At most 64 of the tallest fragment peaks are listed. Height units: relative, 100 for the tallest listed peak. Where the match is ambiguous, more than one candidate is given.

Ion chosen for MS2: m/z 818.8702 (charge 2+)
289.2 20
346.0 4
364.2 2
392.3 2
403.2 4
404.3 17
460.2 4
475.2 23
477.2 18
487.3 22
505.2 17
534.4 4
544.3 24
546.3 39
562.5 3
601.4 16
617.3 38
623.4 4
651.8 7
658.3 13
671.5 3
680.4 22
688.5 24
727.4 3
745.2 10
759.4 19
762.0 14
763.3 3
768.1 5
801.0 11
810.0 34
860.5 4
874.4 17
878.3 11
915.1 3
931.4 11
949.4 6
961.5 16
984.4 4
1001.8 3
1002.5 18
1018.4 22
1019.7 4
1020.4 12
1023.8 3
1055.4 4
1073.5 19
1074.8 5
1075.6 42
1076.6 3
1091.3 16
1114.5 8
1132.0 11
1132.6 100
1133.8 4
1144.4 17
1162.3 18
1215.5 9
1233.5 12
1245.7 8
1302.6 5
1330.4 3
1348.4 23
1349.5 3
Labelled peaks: y3+ +GGR = 289.2; y4+ +D = 404.3; y5+ +A = 475.2; y6+ +A = 546.3; y7+ +A = 617.3; y8+ +A = 688.5; y9+ +A = 759.4; y10+ +D = 874.4; y11+ +S = 961.5; y12+ +G = 1018.4; y13+ +G = 1075.6; y14+ +G = 1132.6; y15+ +L = 1245.7; y15++ = 623.4; y16+ +G = 1302.6; y16++ = 651.8; y17++ +G = 680.4; y18++ +Y = 762.0; b5+ = 392.3; b6+ +L = 505.2; b7+ +G = 562.5; b10+ +GGS = 763.3; b11+ +D = 878.3; b12+ +A = 949.4; b13+ +A = 1020.4; b14+ +A = 1091.3; b15+ +A = 1162.3; b16+ +A = 1233.5; b17+ +D = 1348.4; y14-H2O+ = 1114.5; b6-H2O+ = 487.3; b7-H2O+ = 544.3; b8-H2O+ = 601.4; b9-H2O+ = 658.3; b10-H2O+ = 745.2; b11-H2O+ = 860.5; b12-H2O+ = 931.4; b13-H2O+ = 1002.5; b14-H2O+ = 1073.5; b15-H2O+ = 1144.4; b16-H2O+ = 1215.5; a5+ = 364.2; a6+ = 477.2; a7+ = 534.4; precursor-H2O++ = 810.0; y13+ iso1 = 1076.6; y14+ iso1 = 1133.8; b17+ iso1 = 1349.5
Plausible peptides:
1) GGYGGLGGGSDAAAAADGGR (99%)
Calculated monoisotopic mass: 1635.7237 Da; Share of listed intensity explained: 92%; Bonds covered: 16 of 19; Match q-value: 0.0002; Residues the ladder does not order: G18-R20

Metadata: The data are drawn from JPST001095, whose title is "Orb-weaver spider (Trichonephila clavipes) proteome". The analysed material came from Trichonephila clavipes. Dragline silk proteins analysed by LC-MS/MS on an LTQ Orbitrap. The sample: material: dragline silk. The proteins were cleaved with trypsin. Acquisition instrument: LTQ Orbitrap. Expect fragment mass errors of up to 0.5 m/z.